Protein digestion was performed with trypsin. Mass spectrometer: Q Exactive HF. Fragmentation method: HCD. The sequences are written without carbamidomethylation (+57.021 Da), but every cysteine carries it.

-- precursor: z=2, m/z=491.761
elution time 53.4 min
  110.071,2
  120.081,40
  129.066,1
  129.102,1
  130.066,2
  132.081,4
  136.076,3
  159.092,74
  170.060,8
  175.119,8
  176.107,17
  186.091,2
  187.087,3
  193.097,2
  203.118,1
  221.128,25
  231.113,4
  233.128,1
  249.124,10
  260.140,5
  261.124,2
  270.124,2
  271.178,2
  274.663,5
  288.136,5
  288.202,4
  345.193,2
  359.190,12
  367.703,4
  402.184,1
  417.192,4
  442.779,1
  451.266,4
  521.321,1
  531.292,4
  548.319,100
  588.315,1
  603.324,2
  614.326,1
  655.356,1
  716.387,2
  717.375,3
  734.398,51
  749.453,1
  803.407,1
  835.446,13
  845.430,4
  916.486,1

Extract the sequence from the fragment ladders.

The precursor's neutral mass is 981.507 Da, given m/z 491.761 and charge 2+.

With water plus a proton (19.018) as the starting point, the y ladder from the C-terminus reads:
y1 175.119: +156.101 = R
y2 288.202: +113.083 = L/I
y3 451.266: +163.064 = Y
y4 548.319: +97.053 = P
y5 734.398: +186.079 = W
y6 835.446: +101.048 = T
Mass difference, last y ion to MH+: 147.07 = F

The peptide comes out as FTWPYLR, calculated mass 981.507 Da. Caveat: nothing in these steps tells L from I.

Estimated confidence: 99%
Peak assignments: y1 175.119, y2 288.202, y3 451.266, y4 548.319, y4^2+ 274.663, y5 734.398, y5^2+ 367.703, y6 835.446, b2 249.124, y2-NH3 271.178, y4-NH3 531.292, y5-NH3 717.375, y5-NH3^2+ 359.190, b2-H2O 231.113, b3-H2O 417.192, a2 221.128, PY-CO internal 233.128, TW-CO internal 260.140, PY internal 261.124, TW-H2O internal 270.124, TW internal 288.136, immonium F 120.081, immonium Y 136.076, immonium W 159.092